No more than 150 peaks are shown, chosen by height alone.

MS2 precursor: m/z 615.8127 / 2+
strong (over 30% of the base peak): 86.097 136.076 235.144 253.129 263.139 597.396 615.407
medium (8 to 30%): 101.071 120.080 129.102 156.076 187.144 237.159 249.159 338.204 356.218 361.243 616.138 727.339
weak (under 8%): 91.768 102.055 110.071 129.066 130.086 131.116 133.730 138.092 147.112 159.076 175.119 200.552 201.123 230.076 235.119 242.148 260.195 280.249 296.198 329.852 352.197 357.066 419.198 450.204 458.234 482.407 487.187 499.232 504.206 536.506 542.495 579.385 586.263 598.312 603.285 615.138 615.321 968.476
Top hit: VYLQEVM[+15.9949]VPH
P(correct): 0.99
Precursor error: -0.5 ppm
Explained intensity: 39%
Bonds covered: 6 of 9
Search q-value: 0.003
Cleavage: one end was not made by the enzyme
Annotation: Imm-L/I at 86.097; Imm-Q at 101.071; Imm-E at 102.055; Imm-H at 110.071; Imm-Y at 136.076; y1 at 156.076; y2-H2O at 235.119; a2 at 235.144; internal LQ at 242.148; y2 at 253.129; b2 at 263.139; y3 at 352.197; y7-H2O^2 at 419.198; y4 at 499.232; y6 at 727.339; y8 at 968.476

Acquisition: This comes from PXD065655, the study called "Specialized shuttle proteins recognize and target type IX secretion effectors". The biological source of the sample is Flavobacterium johnsoniae. Cleavage enzyme: trypsin. These spectra were measured on Q Exactive Plus. Fragment peaks have been charge-reduced to 1+ wherever their charge could be determined.